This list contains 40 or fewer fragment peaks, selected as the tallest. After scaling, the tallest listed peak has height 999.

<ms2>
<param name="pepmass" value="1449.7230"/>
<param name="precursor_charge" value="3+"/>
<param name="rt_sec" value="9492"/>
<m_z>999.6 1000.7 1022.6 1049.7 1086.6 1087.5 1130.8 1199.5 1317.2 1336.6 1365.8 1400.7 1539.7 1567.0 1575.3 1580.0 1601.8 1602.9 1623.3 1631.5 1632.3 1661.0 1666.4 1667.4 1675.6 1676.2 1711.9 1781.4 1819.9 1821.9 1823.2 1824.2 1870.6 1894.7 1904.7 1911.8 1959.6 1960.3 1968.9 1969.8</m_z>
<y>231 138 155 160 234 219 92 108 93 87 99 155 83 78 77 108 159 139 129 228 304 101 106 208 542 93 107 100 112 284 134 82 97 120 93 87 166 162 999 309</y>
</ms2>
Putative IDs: {"SAIRDPNPVVC(pam)LENEIMYGSPFEISDEALSPDFLIPIGK": "35%", "other": "65%"}
Measured neutral mass: 4346.147 Da
Identified fragments: y9 999.6; y9 M+1 1000.7; b10 1049.7; y10 1086.6; b20^2+ 1130.8; y11 1199.5; b23^2+ 1317.2; b12 1336.6; b14 1580.0; y15 1601.8; y15 M+1 1602.9; b29^2+ 1631.5; b16 1821.9

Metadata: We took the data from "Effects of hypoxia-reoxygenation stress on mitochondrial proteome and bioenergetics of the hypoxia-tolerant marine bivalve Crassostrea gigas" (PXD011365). Organism(s): Magallana gigas. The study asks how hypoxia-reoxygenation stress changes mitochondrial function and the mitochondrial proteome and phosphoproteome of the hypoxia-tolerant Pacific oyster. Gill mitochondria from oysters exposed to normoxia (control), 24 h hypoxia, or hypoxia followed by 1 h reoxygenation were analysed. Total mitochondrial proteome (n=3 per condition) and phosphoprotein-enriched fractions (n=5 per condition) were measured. The sample: material: gill mitochondria; extract: phosphoprotein-enriched mitochondrial proteins. The peptides result from digestion with trypsin. MS/MS fragmentation: CID. The fragment scans are low resolution (about ±0.5 m/z).